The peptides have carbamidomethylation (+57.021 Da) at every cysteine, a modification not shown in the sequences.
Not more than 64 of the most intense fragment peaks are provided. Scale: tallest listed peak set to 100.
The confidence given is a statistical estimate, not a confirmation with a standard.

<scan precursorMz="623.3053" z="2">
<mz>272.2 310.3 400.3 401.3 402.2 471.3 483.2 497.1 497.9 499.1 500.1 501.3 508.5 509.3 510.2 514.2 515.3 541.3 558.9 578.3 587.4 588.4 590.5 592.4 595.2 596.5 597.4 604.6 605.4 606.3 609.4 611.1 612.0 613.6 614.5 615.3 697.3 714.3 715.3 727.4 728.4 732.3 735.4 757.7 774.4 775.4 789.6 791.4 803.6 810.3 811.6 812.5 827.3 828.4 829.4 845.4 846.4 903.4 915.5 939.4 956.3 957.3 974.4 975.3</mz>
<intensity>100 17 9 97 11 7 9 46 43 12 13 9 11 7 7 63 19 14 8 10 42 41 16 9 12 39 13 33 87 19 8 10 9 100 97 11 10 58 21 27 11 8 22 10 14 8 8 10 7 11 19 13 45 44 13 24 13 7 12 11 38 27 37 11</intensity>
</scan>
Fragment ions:
| m/z | ion |
|---|---|
| 272.2 | y2 |
| 401.3 | y3 |
| 402.2 | y3 13C |
| 514.2 | y4 |
| 515.3 | y4 13C |
| 558.9 | y10 2+ |
| 613.6 | y5 |
| 714.3 | b7-H2O |
| 727.4 | y6 |
| 728.4 | y6 13C |
| 732.3 | b7 |
| 827.3 | b8-H2O |
| 845.4 | b8 |
| 846.4 | b8 13C |
| 915.5 | y8 |
| 974.4 | b9 |
| 975.3 | b9 13C |
Match: ESNSTNVLEPR (confidence 0.99)
Chemical formula: C50H84N16O21
Mass error: -2.9 ppm
Matched intensity: 40%
Bonds covered: 7 of 10
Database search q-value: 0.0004
Neutral mass: 1244.596 Da

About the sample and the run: The specimen is from Magallana gigas. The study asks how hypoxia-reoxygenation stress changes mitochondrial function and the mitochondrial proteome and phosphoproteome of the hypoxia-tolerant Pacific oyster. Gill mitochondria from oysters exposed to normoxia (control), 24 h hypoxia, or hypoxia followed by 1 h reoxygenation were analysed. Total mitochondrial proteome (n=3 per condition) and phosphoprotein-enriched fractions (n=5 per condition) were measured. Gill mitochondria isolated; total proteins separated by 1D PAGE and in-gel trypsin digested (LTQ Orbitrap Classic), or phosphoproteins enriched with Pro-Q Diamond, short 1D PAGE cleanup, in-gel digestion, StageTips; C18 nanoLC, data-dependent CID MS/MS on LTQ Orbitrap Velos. Peptides were produced with trypsin as the protease. Fragment masses are of low resolution, good to about 0.5 m/z.